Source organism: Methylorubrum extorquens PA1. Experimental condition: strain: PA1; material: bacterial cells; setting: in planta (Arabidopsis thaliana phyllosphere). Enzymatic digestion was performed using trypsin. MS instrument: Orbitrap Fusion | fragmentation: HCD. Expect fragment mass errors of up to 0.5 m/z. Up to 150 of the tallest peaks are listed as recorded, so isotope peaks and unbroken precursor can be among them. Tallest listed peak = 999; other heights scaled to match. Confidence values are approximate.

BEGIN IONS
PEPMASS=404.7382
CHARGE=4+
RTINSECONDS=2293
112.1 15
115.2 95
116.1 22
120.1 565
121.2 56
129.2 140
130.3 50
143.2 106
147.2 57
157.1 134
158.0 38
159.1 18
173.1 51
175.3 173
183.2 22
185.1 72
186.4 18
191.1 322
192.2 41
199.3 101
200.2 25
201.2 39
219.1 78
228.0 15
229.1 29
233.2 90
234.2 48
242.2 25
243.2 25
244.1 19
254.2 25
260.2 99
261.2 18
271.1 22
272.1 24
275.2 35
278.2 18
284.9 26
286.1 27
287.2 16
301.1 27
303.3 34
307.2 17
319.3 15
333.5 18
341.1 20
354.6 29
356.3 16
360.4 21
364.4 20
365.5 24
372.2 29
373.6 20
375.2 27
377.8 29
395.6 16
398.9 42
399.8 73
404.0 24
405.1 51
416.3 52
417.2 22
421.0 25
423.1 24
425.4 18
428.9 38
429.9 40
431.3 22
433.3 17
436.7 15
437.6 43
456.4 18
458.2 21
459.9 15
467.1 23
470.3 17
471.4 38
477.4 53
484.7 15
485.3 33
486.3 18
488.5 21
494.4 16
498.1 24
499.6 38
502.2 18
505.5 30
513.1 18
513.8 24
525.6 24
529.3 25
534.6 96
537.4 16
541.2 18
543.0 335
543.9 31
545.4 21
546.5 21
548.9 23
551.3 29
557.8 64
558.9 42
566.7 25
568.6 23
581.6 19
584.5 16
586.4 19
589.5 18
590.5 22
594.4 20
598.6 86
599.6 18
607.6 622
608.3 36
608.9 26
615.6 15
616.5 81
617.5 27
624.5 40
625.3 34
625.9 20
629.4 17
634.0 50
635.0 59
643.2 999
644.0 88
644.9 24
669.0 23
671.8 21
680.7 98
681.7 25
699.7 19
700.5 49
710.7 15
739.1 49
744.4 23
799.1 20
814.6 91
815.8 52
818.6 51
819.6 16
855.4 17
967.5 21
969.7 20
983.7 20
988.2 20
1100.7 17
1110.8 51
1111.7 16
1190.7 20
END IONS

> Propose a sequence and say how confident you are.
AFIAENRPTSLLKR
Confidence: 99%
Other contenders: nothing close

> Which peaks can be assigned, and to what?
* 120.1 = imm F
* 157.1 = y1-H2O
* 175.3 = y1
* 191.1 = a2
* 303.3 = y2
* 416.3 = y3
* 543.0 = y9(2+)
* 598.6 = y10-H2O(2+) or y5-H2O
* 607.6 = y10(2+)
* 616.5 = y5
* 617.5 = y5 M+1
* 643.2 = y11(2+)
* 814.6 = y7
* 815.8 = y7 M+1

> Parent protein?
SDR family oxidoreductase (KEC54_17320, A0AAX3WQD1), residues 212 to 225; the same sequence is also encoded elsewhere (other genes: 1).